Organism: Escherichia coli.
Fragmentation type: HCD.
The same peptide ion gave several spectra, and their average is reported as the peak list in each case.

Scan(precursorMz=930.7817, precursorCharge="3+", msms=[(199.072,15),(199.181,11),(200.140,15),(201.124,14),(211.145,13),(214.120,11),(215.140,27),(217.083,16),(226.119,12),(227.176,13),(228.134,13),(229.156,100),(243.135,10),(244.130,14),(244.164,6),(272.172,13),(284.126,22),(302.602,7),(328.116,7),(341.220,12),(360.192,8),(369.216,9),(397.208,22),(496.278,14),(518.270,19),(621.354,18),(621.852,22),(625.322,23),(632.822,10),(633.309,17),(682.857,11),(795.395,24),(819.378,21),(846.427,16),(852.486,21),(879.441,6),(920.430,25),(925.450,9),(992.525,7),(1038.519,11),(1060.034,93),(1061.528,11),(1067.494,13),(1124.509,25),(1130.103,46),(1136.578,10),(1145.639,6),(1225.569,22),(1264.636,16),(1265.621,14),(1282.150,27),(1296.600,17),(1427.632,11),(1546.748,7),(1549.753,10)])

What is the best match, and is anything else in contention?
NLLEPHGVEFQVMATGFTWDTQNR (confidence 99%)

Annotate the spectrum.
y4 518.270, y6 819.378, y7 920.430, y8 1067.494, y9 1124.509, y10 1225.569, y11 1296.600, y12 1427.632, b2 228.134, b3 341.220, b10 1136.578, b11 1264.636, b11++ 632.822, a2 200.140, b11 iso1 1265.621

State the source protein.
Corrinoid adenosyltransferase (btuR, P0A9H5), residues 75 to 98.

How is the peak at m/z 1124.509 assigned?
Peak m/z 1124.509 -> y9: the last 9 residues (GFTWDTQNR), charge 1+.